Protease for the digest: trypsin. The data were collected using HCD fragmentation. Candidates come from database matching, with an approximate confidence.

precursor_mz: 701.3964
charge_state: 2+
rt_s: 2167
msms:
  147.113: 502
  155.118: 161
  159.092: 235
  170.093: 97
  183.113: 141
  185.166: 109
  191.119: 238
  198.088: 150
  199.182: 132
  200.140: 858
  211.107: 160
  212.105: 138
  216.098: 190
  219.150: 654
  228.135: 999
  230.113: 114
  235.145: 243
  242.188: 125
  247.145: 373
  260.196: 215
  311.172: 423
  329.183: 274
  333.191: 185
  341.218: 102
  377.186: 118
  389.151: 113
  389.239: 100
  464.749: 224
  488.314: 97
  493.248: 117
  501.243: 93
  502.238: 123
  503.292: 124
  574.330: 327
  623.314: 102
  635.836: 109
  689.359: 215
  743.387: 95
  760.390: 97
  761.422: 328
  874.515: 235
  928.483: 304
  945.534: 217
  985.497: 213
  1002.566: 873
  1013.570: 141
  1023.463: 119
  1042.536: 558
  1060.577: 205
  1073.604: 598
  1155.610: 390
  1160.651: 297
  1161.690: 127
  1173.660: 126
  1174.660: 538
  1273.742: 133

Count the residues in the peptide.
The peptide has 13 residues.

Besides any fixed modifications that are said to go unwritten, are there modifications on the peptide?
Affirmative: carbamidomethylation on C8.

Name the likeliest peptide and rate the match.
INTAGAIC[Carbamidomethyl]LDILK
Posterior probability: 99%
Next best: nothing close

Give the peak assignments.
228.135 b2, 1002.566 y9, 200.140 a2, 1073.604 y10, 1174.660 y11, 147.113 y1, 311.172 b3-H2O, 761.422 y6, 329.183 b3, 874.515 y7, 945.534 y8, 260.196 y2, 216.098 internal-NT, 211.107 b2-NH3, 198.088 internal-NT-H2O, 212.105 internal-TAG-H2O, 242.188 y2-H2O, 230.113 internal-TAG, 389.151 internal-C[Carbamidomethyl]LD, 635.836 y12-H2O++, 488.314 y4

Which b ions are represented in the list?
b2 and b3.